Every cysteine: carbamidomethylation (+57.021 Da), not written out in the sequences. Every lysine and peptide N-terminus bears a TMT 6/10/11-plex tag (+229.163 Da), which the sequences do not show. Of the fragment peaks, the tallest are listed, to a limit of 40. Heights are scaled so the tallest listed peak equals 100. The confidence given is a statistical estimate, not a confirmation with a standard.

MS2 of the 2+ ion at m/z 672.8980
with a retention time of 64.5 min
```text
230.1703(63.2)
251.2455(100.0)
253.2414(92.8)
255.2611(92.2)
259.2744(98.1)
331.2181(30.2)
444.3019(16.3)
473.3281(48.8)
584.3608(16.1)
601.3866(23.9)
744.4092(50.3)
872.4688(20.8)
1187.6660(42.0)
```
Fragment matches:
| m/z | ion |
|---|---|
| 473.3281 | y2 |
| 601.3866 | y3 |
| 331.2181 | b1 |
| 444.3019 | b2 |
| 744.4092 | b5 |
| 872.4688 | b6 |
| 584.3608 | y3-NH3 |
| 230.1703 | whole tag |
Putative IDs:
1. TINADQPK (very strong)
PTMs: only the fixed ones; Calculated mass: 1343.7815 Da; Mass error: -0.0 ppm; Cleavages seen: 4 of 7; Source protein: Adenylate kinase (MGAL_10B092028, A0A8B6H7L7); Location: 239-246

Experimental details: Species: Mytilus galloprovincialis. Conditions of this sample: run type: fraction series; material: gills; mixed conditions: control, solvent control (acetone) and TDCPP 10 µg/L at 7 and 28 days; extract: high pH reversed-phase peptide fraction; fraction: fraction 4. Cleavage enzyme: trypsin. Instrument | LTQ Orbitrap Elite.